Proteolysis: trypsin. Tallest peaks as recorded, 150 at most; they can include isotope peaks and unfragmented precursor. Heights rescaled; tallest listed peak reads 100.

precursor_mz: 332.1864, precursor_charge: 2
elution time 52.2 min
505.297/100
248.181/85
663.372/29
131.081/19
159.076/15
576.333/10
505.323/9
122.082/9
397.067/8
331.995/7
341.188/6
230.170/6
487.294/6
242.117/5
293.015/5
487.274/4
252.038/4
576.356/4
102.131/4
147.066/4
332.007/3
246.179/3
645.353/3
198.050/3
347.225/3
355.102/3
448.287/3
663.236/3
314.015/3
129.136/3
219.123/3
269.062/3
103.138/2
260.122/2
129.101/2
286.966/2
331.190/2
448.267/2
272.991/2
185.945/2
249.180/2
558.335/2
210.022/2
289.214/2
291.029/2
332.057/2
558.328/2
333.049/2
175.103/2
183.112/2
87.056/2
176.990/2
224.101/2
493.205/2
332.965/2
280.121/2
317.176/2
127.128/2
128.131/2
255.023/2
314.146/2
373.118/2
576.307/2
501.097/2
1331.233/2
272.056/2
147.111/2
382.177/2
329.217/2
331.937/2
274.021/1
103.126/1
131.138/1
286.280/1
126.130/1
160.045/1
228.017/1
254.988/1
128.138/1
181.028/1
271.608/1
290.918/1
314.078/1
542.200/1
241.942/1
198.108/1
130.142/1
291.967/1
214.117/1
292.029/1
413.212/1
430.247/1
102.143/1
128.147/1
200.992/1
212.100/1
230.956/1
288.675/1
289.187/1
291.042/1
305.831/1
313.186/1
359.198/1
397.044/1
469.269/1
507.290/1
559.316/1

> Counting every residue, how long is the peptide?
The peptide is 7 residues long.

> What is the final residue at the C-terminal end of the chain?
Lysine (K)

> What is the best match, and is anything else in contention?
SAGTTVK
Estimated probability: 0.85
Runners-up: none close

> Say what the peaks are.
y1-H2O at 129.101; a2 at 131.081; y1 at 147.111; b2 at 159.076; y2 at 246.179; internal-GTT at 260.122; y6++ at 288.675; y3-H2O at 329.217; y3 at 347.225; y4 at 448.267; y5-H2O at 487.294; y5 at 505.297; y6-H2O at 558.328; y6-NH3 at 559.316; y6 at 576.333

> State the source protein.
Outer membrane protein (DB721_04045, A0A7Z6SRY1, Helicobacter pylori), residues 503 to 509; number of other genes with the same peptide: 32.

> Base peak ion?
m/z 505.297 is due to y5, that is, the last 5 residues (GTTVK), charge 1+.

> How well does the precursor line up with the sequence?
We calculate m/z 332.1872, so the error is -2.5 ppm.